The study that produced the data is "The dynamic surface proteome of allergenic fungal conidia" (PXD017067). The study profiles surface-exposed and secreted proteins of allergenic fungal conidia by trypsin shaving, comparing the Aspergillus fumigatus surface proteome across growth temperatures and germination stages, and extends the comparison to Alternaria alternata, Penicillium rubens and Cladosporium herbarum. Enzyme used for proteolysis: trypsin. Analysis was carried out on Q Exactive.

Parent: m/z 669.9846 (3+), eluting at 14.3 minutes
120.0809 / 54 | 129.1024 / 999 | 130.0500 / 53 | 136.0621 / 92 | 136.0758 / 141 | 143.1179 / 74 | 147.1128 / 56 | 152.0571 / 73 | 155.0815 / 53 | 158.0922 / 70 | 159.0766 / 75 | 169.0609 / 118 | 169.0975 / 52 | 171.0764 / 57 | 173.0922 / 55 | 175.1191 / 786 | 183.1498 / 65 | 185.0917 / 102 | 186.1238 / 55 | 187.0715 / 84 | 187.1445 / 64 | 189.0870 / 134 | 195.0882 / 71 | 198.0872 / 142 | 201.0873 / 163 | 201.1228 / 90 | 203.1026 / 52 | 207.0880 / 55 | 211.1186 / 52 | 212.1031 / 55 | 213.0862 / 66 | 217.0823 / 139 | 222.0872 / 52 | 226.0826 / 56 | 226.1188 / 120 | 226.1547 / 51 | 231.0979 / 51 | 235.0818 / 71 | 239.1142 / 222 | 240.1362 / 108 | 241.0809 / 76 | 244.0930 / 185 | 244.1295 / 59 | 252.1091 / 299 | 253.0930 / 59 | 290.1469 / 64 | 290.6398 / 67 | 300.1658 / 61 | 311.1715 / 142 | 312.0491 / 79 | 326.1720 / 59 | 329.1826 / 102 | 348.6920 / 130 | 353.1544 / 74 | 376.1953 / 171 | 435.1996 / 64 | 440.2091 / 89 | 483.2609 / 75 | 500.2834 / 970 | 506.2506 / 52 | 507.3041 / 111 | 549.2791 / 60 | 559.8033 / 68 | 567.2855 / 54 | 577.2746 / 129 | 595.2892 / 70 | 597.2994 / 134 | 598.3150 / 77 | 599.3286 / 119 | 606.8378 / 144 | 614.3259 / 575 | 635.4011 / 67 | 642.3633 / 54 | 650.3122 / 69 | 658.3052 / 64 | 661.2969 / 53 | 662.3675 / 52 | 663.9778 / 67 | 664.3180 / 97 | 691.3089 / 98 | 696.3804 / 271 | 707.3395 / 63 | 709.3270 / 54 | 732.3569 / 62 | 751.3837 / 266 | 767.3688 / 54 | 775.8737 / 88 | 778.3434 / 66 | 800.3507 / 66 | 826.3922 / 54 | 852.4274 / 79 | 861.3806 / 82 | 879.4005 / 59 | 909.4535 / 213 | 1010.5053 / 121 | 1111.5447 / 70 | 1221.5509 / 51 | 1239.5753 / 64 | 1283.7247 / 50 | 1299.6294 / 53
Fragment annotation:
175.1191  y1 +R
290.1469  y2 +D
500.2834  y4 +PL
614.3259  y5 +N
751.3837  y6 +H
376.1953  y6^2
852.4274  y7 +T
909.4535  y8 +G
1010.5053  y9 +T
1111.5447  y10 +T
1299.6294  y12 +ST
650.3122  y12^2
707.3395  y13^2 +N
775.8737  y14^2 +H
826.3922  y15^2 +T
187.0715  b2 +EG
244.0930  b3 +G
595.2892  b6 +LTH
709.3270  b7 +N
158.0922  y1-17
483.2609  y4-17
597.2994  y5-17
169.0609  b2-18
226.0826  b3-18
577.2746  b6-18
778.3434  b8-18
879.4005  b9-18
159.0766  a2
567.2855  a6
663.9778  prec-18^3
664.3180  prec-17^3
171.0764  ST-18 internal
185.0917  TT-18 internal
189.0870  ST internal
203.1026  TT internal
211.1186  TH-28 internal
212.1031  NP internal
239.1142  TH internal
252.1091  HN internal
326.1720  PLD internal
329.1826  GGLT internal
353.1544  THN internal
Ranked matches:
#1 EGGLTHNSTTTGTHNPLDR, 0.99
PTMs: none
Molecular formula: C81H130N28O32
Matched intensity: 53%
Cleavages seen: 15 of 18
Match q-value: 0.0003
Precursor neutral mass: 2006.932 Da